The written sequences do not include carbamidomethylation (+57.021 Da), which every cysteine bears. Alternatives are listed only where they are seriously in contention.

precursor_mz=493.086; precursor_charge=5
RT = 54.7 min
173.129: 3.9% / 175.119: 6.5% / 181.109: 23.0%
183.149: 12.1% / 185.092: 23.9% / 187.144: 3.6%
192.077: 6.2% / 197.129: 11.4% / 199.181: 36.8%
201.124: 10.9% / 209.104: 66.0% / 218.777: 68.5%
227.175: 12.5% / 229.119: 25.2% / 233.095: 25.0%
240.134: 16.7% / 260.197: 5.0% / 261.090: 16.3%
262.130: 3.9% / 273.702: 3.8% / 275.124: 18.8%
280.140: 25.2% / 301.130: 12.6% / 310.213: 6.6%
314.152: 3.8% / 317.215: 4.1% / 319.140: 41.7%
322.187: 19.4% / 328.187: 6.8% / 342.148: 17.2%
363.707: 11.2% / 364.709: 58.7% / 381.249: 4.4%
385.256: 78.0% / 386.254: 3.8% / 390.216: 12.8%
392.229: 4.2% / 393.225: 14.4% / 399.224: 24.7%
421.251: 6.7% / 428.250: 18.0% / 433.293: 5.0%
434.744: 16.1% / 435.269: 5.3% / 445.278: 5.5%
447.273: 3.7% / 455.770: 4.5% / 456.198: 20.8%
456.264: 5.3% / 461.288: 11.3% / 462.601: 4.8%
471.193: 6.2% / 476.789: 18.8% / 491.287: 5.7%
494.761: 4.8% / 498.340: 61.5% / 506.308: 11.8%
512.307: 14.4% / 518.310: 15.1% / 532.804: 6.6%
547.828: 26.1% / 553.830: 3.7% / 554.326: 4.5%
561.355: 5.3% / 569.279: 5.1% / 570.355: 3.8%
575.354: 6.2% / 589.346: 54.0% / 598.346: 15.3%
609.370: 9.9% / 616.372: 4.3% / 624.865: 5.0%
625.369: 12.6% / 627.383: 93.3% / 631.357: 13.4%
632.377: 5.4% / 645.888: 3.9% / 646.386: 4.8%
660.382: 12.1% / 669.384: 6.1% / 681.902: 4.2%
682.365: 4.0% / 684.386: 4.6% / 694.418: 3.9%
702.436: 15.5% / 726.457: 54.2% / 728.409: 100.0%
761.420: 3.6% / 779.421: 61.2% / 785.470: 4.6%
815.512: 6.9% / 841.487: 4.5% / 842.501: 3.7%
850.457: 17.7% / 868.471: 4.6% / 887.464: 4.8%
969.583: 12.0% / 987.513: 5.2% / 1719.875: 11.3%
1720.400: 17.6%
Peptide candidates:
- IIAHAPVLHAAPVLAHAPLLHHY | near certain, 99%
Modifications: none
Elemental formula: C118H181N33O25
Share of listed intensity explained: 21%
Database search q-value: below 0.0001
Protein's organism: Drosophila melanogaster
Observed mass: 2460.394 Da
Order taken from the database: A3-H4, P6-V7, P12-V13, L14-A15, H22-Y23
Peak assignments:
  779.421 y6
  319.140 y2
  199.181 a2
  547.828 b11(2+)
  456.198 y3
  476.789 b9(2+)
  850.457 y7
  702.436 b7
  512.307 b10(2+)
  390.216 y6(2+)
  301.130 y2-18
  227.175 b2
  506.308 b5
  815.512 b8
  435.269 b4
  987.513 y8
  569.279 y4
  646.386 b13(2+) 13C
  684.386 y12(2+)
  682.365 y5
  645.888 b13(2+)

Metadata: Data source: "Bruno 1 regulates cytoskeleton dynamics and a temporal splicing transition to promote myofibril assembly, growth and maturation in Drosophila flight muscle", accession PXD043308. The sample derives from Drosophila melanogaster. The digesting enzyme was trypsin. Instrument = Q Exactive HF; fragmentation = HCD.